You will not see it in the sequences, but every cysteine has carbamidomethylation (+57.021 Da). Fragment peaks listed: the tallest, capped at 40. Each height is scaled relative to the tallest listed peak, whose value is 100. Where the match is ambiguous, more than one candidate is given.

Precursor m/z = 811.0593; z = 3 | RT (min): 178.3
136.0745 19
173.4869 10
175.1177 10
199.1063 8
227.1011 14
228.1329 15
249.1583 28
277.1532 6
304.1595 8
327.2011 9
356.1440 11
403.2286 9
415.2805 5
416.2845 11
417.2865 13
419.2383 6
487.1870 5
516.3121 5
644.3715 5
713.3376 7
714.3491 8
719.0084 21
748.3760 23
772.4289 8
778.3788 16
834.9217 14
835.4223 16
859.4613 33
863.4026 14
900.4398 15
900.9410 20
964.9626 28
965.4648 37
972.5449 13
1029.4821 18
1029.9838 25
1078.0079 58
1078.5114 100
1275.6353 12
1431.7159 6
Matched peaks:
mz,ion
175.1177,y1 +R
748.3760,y7
714.3491,y14++
778.3788,y15++ +Q
834.9217,y16++ +I
900.4398,y17++ +M
964.9626,y18++ +E
1029.4821,y19++ +E
1078.0079,y20++ +P
719.0084,y20+++
277.1532,b2 +IY
1275.6353,b11
249.1583,a2
356.1440,PEE internal
487.1870,PEEM internal
136.0745,Imm-Y
835.4223,y16++ isotope
900.9410,y17++ isotope
965.4648,y18++ isotope
1029.9838,y19++ isotope
1078.5114,y20++ isotope
Proposed peptide: IYPEEMIQTGISAIDGMNSIAR and a sodium ion in place of a proton (+21.982 Da), position not fixed by the fragments (confidence 0.40)

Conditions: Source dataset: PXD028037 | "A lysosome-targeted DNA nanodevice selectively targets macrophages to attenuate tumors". The sample was obtained from Mus musculus. Digestion protease: trypsin. Instrument used: Orbitrap Fusion Lumos. Fragmentation used: HCD.